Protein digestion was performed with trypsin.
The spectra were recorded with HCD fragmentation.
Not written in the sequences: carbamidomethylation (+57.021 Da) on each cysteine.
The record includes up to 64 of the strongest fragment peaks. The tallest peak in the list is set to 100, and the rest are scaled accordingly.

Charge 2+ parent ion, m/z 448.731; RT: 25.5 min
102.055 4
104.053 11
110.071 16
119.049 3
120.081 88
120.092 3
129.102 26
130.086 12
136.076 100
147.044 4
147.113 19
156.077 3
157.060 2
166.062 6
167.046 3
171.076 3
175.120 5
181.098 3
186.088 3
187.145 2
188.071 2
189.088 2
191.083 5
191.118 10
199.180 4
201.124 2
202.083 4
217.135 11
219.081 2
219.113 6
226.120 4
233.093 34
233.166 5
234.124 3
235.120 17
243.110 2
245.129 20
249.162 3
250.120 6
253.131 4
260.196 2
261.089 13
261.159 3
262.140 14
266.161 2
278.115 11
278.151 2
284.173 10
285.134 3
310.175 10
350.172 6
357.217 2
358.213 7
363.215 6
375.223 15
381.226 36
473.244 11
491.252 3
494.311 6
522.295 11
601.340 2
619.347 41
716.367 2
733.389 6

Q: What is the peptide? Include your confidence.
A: YNPFLDK (confidence 0.99)

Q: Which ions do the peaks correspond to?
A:
* 120.081 = immonium F
* 129.102 = y(1)-H2O
* 130.086 = y(1)-NH3
* 136.076 = immonium Y
* 147.113 = y(1)
* 217.135 = int(PF-CO)
* 233.166 = int(FL-CO)
* 245.129 = int(PF)
* 250.120 = a(2)
* 261.089 = b(2)-NH3
* 261.159 = int(FL)
* 262.140 = y(2)
* 278.115 = b(2)
* 310.175 = y(5)++
* 357.217 = y(3)-H2O
* 358.213 = int(PFL)
* 375.223 = y(3)
* 473.244 = int(PFLD)
* 522.295 = y(4)
* 601.340 = y(5)-H2O
* 619.347 = y(5)
* 716.367 = y(6)-NH3
* 733.389 = y(6)

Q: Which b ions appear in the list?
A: b2.